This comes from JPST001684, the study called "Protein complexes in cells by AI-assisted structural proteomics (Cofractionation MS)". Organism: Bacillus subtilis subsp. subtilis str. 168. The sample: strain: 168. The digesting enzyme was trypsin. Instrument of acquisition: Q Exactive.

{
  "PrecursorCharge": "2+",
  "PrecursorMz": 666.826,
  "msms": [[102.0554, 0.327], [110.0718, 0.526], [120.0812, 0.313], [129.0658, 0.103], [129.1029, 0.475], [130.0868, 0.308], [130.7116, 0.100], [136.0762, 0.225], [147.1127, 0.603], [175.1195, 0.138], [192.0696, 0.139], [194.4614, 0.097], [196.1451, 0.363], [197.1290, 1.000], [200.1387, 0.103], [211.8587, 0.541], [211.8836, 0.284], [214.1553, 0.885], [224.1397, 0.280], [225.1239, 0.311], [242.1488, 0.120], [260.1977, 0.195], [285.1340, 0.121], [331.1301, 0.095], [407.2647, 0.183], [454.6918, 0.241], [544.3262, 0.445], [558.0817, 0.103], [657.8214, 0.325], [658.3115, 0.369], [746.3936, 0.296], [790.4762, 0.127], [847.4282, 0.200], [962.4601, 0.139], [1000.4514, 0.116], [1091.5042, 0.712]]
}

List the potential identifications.
QLEDTSDHFLK
Confidence: secure, 99%

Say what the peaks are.
ion	m/z
a2	214.1553
y9	1091.5042
y1	147.1127
immonium H	110.0718
y1-H2O	129.1029
y4	544.3262
p-NH3^2	658.3115
immonium E	102.0554
p-H2O^2	657.8214
immonium F	120.0812
b2-NH3	225.1239
y1-NH3	130.0868
y6	746.3936
b2-H2O	224.1397
b8-H2O^2	454.6918
y7	847.4282
y2	260.1977
y3	407.2647
y8	962.4601
internal-HF	285.1340
b2	242.1488

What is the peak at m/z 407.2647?
m/z 407.2647 is identified as y3, representing the last 3 residues (FLK), charge 1+.

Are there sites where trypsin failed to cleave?
The peptide contains none.

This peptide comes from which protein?
Deoxyguanosine kinase (dgk, P37530), residues 68 to 78.